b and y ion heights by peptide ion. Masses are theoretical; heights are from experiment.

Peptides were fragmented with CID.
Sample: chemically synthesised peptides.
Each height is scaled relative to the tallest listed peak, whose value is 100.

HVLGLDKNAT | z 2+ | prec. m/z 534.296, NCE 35
191.103 1 y2
237.135 47 b2
260.666 3 b5++
305.146 1 y3
318.179 1 b6++
350.219 12 b3
359.690 1 y7++
382.227 4 b7++
407.240 5 b4
416.232 3 y8++
433.241 24 y4
439.248 6 b8++
465.766 20 y9++
474.767 64 b9++
520.324 23 b5
548.267 14 y5
635.351 20 b6
661.352 8 y6
718.373 26 y7
763.446 20 b7
831.457 100 y8
877.489 3 b8
930.525 9 y9
948.526 5 b9

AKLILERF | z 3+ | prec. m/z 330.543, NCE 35
166.086 11 y1
200.139 52 b2
213.657 3 b4++
226.119 3 y3++
270.199 30 b5++
282.661 53 y4++
313.223 19 b3
322.187 18 y2
339.203 2 y5++
395.745 12 y6++
412.771 11 b7++
426.307 65 b4
451.230 100 y3
459.792 18 y7++
539.392 5 b5
564.314 25 y4

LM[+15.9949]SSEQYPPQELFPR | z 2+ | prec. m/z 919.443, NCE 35
272.172 2 y2
419.240 6 y3
532.324 3 y4
661.367 4 y5
692.292 3 b6
789.425 1 y6
855.355 30 b7
886.478 5 y7
952.408 1 b8
983.531 100 y8
1146.594 13 y9
1177.519 3 b10
1274.653 4 y10
1306.562 2 b11
1403.695 2 y11
1419.646 6 b12
1566.714 8 b13
1577.759 3 y13

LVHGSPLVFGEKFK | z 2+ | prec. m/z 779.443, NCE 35
294.181 2 y2
350.219 9 b3
407.240 2 b4
422.276 2 y3
494.272 11 b5
504.287 1 b10++
551.319 1 y4
576.327 2 y10++
591.325 4 b6
604.837 1 y11++
608.340 4 y5
632.856 2 b12++
673.367 100 y12++
704.409 5 b7
706.390 11 b13++
722.901 9 y13++
755.409 10 y6
803.477 7 b8
854.477 3 y7
950.546 5 b9
967.561 1 y8
1064.614 32 y9
1136.610 4 b11
1151.646 11 y10
1208.667 29 y11
1264.705 3 b12
1345.726 3 y12

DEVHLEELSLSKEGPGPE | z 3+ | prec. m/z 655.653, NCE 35
245.113 10 y2
302.135 2 y3
399.187 26 y4
400.693 10 y8++
456.209 12 y5
457.235 18 y9++
481.204 2 b4
483.232 11 b8++
500.751 8 y10++
526.748 27 b9++
557.293 2 y11++
583.290 23 b10++
585.251 26 y6
594.288 14 b5
621.814 1 y12++
626.806 56 b11++
690.854 34 b12++
713.346 44 y7
723.331 3 b6
755.375 30 b13++
783.886 71 b14++
800.378 100 y8
811.407 2 y15++
832.412 4 b15++
852.373 24 b7
860.941 17 y16++
909.449 6 b17++
913.463 13 y9
965.457 17 b8
1000.495 7 y10
1052.490 15 b9
1165.573 2 b10
1252.606 6 b11

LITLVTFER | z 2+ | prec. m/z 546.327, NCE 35
175.119 2 y1
227.175 19 b2
276.642 2 y4++
304.162 5 y2
326.177 2 y5++
328.223 11 b3
382.719 1 y6++
433.243 18 y7++
441.307 8 b4
451.230 20 y3
489.785 36 y8++
540.376 3 b5
552.278 31 y4
641.423 11 b6
651.346 36 y5
764.430 16 y6
788.492 2 b7
865.478 100 y7
917.534 3 b8
978.562 2 y8

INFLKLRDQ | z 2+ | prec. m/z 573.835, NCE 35
228.134 29 b2
262.103 7 y2
330.195 8 y5++
375.203 52 b3
386.737 4 y6++
418.204 29 y3
443.287 18 b7++
460.272 65 y7++
488.287 11 b4
500.801 100 b8++
517.293 44 y8++
531.289 67 y4
616.382 2 b5
659.383 65 y5
729.466 10 b6
772.468 37 y6
885.567 7 b7
919.536 25 y7
1000.594 22 b8
1033.579 2 y8

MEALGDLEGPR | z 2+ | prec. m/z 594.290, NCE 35
261.090 27 b2
272.172 2 y2
329.193 22 y3
332.127 46 b3
428.730 1 y8++
445.212 21 b4
458.236 11 y4
464.248 7 y9++
502.233 4 b5
528.770 2 y10++
571.320 12 y5
617.260 5 b6
686.347 13 y6
730.344 6 b7
743.368 100 y7
856.452 30 y8
859.387 14 b8
916.408 2 b9
927.489 61 y9
1056.532 4 y10

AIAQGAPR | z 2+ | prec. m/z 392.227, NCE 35
185.128 36 b2
200.619 8 y4++
256.166 18 b3
264.648 5 y5++
272.172 15 y2
300.167 63 y6++
343.209 8 y3
356.709 6 y7++
384.224 14 b4
400.230 54 y4
441.246 4 b5
512.283 9 b6
528.289 30 y5
599.326 100 y6

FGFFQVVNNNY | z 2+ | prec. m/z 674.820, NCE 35
296.124 4 y2
352.166 7 b3
410.167 4 y3
499.234 17 b4
524.210 93 y4
623.278 52 y5
627.293 33 b5
722.347 32 y6
726.361 55 b6
825.429 100 b7
850.405 14 y7
939.472 9 b8
1053.515 3 b9
1167.558 2 b10

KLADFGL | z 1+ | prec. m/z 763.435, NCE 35
242.186 3 b2
313.223 18 b3
336.192 13 y3
428.250 85 b4
451.219 3 y4
522.256 13 y5
575.319 100 b5
632.340 43 b6
635.340 20 y6

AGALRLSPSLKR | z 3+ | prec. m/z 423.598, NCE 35
129.066 5 b2
175.119 5 y1
200.103 4 b3
208.653 2 y3++
235.148 2 b5++
252.169 2 y4++
291.690 10 b6++
300.695 35 y5++
303.214 7 y2
313.187 2 b4
335.206 13 b7++
344.211 9 y6++
383.732 6 b8++
400.753 10 y7++
416.298 9 y3
469.288 6 b5
478.804 6 y8++
483.790 3 b10++
503.330 16 y4
535.346 36 y9++
547.838 2 b11++
570.864 68 y10++
582.372 9 b6
599.375 100 y11++
600.383 59 y5
669.404 23 b7
687.415 2 y6
853.489 1 b9
966.573 1 b10

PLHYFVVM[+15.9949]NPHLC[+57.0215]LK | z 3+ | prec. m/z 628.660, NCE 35
211.144 1 b2
260.197 1 y2
348.203 7 b3
384.215 4 y6++
420.228 4 y3
428.739 2 b7++
441.237 1 y7++
502.257 4 b8++
511.266 8 b4
514.754 11 y8++
533.312 7 y4
559.279 100 b9++
564.289 9 y9++
607.805 31 b10++
613.823 9 y10++
658.335 6 b5
670.370 4 y5
676.334 2 b11++
687.357 26 y11++
732.876 2 b12++
757.403 6 b6
767.423 13 y6
768.889 40 y12++
812.892 3 b13++
837.418 37 y13++
856.472 4 b7
869.434 6 b14++
881.466 6 y7
893.960 1 y14++
1028.502 3 y8
1117.550 4 b9
1127.570 2 y9